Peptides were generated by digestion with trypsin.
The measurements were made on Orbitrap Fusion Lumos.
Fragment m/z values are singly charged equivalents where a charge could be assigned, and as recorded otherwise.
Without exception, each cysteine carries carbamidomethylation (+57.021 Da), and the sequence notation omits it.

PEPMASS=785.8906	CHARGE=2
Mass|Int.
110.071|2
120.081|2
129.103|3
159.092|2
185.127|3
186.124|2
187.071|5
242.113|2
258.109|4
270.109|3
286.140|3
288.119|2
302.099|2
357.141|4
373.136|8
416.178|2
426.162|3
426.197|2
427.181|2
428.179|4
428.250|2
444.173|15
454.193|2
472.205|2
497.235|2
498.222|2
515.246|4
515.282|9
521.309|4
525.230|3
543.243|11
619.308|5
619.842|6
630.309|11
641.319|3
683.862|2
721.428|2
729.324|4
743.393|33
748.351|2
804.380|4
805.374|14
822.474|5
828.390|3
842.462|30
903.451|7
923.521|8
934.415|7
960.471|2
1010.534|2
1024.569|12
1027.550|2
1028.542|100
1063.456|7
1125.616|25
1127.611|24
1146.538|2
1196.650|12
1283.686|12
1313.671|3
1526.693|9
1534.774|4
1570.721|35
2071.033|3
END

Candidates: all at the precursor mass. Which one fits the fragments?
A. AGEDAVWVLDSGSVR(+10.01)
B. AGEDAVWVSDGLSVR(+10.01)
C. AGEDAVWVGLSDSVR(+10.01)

A
b and y ions with a match: 15 for A, 12 for B and 12 for C.

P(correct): 0.99
Labelled peaks: 159.092 imm. W | 185.127 y1 | 187.071 internal-GE | 258.109 b3 | 286.140 internal-DAV | 302.099 internal-GED | 373.136 b4 | 416.178 a5 | 426.162 b5-H2O | 428.250 y4 | 444.173 b5 | 515.246 a6 | 515.282 y5 | 525.230 b6-H2O | 543.243 b6 | 630.309 y6 | 729.324 b7 | 743.393 y7 | 828.390 b8 | 842.462 y8 | 1010.534 y9-H2O | 1028.542 y9 | 1127.611 y10 | 1313.671 y12